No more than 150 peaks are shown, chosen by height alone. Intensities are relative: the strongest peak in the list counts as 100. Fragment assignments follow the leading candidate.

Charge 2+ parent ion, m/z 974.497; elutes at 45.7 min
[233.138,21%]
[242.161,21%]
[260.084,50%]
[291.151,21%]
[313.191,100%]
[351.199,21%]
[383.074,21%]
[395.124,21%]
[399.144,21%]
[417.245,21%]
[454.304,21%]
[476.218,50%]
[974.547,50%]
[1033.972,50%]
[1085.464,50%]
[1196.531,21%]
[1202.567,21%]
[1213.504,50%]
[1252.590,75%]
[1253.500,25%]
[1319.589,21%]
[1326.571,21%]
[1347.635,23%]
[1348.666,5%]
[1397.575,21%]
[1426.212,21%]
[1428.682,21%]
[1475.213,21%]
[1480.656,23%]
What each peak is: 313.191 [b4]; 476.218 [y4]; 1085.464 [y9]; 1196.531 [y10-NH3]; 1213.504 [y10]; 1326.571 [y11]
Best hit: AIGAVPLIQGEYM(ox)IPCEK - 90%
Modified residues: oxidation on M13; Elemental formula: C87H142N20O26S2; Share of listed intensity explained: 32%; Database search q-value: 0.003; Observed mass: 1946.979 Da; Order not shown by the fragments: A1-A4, V5-L7, G10-I14, P15-K18

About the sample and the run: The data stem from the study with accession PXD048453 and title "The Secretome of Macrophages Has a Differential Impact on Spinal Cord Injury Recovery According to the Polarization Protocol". Taxonomy: Mus musculus. Recorded for this sample: strain: C57BL/6; material: secretome (conditioned medium) of spleen-derived macrophages; medium: RPMI with 1% penicillin-streptomycin (serum-free, 12 h conditioning). Proteins were cut into peptides with trypsin. The instrument was TripleTOF 6600.